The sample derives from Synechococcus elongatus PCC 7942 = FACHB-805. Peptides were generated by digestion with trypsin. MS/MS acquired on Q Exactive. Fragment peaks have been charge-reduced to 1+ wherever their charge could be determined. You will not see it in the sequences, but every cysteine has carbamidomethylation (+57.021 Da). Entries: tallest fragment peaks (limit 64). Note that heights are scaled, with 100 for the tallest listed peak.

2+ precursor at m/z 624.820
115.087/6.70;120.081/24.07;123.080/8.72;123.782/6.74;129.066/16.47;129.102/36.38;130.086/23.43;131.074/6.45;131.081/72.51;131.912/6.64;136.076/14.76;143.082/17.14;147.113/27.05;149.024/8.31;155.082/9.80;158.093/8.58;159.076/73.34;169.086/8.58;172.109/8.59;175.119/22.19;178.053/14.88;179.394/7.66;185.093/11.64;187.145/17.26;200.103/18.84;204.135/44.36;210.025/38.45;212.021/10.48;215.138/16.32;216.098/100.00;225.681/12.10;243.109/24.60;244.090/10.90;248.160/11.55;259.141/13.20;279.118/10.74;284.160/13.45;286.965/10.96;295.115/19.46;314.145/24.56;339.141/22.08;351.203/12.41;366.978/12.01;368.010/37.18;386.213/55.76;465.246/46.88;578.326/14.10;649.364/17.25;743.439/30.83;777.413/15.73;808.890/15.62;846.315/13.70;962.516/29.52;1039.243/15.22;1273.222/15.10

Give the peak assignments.
115.09 is int AA-CO; 120.08 is immonium F; 129.07 is int AG; 129.10 is y1-H2O; 130.09 is y1-NH3; 131.08 is a2; 143.08 is int AA; 147.11 is y1; 159.08 is b2; 172.11 is int QA-CO; 200.10 is int QA; 204.14 is y2; 216.10 is b3; 243.11 is int NQ; 314.15 is int ANQ; 351.20 is y3; 465.25 is y4; 578.33 is y5; 649.36 is y6; 777.41 is y7; 962.52 is y9

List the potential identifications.
- SAGAANQALNFGK | 0.99

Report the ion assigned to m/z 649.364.
The peak at m/z 649.364 is the ion y6, which here means the last 6 residues (ALNFGK), charge 1+.

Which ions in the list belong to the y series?
y1, y2, y3, y4, y5, y6, y7 and y9.